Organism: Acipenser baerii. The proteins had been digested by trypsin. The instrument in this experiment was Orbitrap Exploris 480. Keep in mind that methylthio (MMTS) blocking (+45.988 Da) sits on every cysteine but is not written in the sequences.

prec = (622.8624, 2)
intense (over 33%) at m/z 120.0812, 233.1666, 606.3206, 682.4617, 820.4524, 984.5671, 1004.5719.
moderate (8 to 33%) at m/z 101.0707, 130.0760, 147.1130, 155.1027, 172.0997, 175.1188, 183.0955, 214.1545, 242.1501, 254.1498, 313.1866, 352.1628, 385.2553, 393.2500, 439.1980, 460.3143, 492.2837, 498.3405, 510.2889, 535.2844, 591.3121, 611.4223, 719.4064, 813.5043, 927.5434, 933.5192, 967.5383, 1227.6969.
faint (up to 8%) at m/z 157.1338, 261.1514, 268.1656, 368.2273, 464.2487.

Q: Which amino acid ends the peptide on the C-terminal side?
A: Arginine, R.

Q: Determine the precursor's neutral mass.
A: 1243.710 Da, from (m/z − 1.00728) × 2.

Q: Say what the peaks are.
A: y1 +R at 175.1188; y3 +PL at 385.2553; y4 +L at 498.3405; y5 +L at 611.4223; y6 +A at 682.4617; y7 +M at 813.5043; y8 +N at 927.5434; y9 +G at 984.5671; y3-NH3 at 368.2273; y9-NH3 at 967.5383; a2 at 233.1666; imm F at 120.0812

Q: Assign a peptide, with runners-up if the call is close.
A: FIGNMALLPLR
Chance of being right: 99%
Probable co-eluting peptide: QIAITLAATSTR [z=2] - b2 at 242.1501; b3 at 313.1866; y4 at 464.2487; y5 at 535.2844; y6 at 606.3206; y7 at 719.4064; y8 at 820.4524; y10 at 1004.5719